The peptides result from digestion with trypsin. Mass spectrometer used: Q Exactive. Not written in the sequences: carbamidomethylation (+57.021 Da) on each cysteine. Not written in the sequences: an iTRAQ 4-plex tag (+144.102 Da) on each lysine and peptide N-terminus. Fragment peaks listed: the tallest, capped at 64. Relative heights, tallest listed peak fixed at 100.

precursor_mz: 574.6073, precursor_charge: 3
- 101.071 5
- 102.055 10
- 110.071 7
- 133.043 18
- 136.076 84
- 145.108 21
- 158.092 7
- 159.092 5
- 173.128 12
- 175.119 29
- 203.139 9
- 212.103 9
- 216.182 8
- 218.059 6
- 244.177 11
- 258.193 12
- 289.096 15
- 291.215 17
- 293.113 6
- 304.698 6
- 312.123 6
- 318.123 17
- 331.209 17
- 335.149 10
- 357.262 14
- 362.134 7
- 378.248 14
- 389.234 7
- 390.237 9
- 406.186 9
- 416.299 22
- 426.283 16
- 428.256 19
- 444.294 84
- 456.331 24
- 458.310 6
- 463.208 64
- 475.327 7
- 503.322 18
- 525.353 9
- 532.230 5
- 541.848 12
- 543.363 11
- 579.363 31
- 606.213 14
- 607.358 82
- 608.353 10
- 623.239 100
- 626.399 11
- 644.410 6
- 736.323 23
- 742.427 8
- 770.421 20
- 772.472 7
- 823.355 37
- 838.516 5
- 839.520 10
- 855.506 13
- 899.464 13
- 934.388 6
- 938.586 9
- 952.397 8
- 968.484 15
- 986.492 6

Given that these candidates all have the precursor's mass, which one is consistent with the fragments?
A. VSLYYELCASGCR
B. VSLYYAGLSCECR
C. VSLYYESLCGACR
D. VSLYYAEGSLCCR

C = VSLYYESLCGACR. Compare the matched b and y ions: 10 for A, 8 for B, 16 for C and 8 for D.

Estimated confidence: 0.99
Explained peaks: 102.055 -> immonium E; 133.043 -> immonium C(cam); 136.076 -> immonium Y; 145.108 -> tag ion; 158.092 -> y1-17; 175.119 -> y1; 216.182 -> a1; 218.059 -> internal CG; 244.177 -> b1; 289.096 -> internal CGA; 293.113 -> internal YE; 312.123 -> y5^2+; 318.123 -> y2-17; 331.209 -> b2; 335.149 -> y2; 406.186 -> y3; 416.299 -> a3; 426.283 -> b3-18; 444.294 -> b3; 463.208 -> y4; 579.363 -> a4; 606.213 -> y5-17; 607.358 -> b4; 623.239 -> y5; 736.323 -> y6; 742.427 -> a5; 770.421 -> b5; 823.355 -> y7; 899.464 -> b6; 934.388 -> y8-18; 952.397 -> y8; 968.484 -> b7-18; 986.492 -> b7